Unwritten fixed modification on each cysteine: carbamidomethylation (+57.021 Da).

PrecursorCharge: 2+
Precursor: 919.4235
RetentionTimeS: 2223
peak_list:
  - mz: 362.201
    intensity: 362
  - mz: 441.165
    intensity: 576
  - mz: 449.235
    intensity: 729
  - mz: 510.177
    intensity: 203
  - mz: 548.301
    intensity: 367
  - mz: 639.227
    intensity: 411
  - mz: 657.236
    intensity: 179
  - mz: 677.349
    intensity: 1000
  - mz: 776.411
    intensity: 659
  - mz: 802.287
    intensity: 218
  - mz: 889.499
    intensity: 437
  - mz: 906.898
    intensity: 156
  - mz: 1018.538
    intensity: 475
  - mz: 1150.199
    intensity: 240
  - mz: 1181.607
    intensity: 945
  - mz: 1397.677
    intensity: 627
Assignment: [-17.0265]-QEAESEYELVEVSTGGK
How sure: 0.99
Competing matches: -
Modifications: cyclisation to pyroglutamate on the N-terminus | Molecular formula: C78H120N18O33 | Calculated monoisotopic mass: 1836.8265 Da | Bonds covered: 9 of 16
Marked peaks:
ion	m/z
y4	362.20
y5 +S	449.24
y6 +V	548.30
y7 +E	677.35
y8 +V	776.41
y9 +L	889.50
y10 +E	1018.54
y11 +Y	1181.61
y13 +SE	1397.68
b4	441.17
b6 +SE	657.24
b5-H2O	510.18
b6-H2O	639.23
b7-H2O	802.29

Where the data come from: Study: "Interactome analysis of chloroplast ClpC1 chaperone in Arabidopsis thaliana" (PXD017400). The sample under study is from Arabidopsis thaliana. Sample conditions: material: rosette leaf, StrepTactin affinity eluate. The digesting enzyme was trypsin. Acquired on Q Exactive.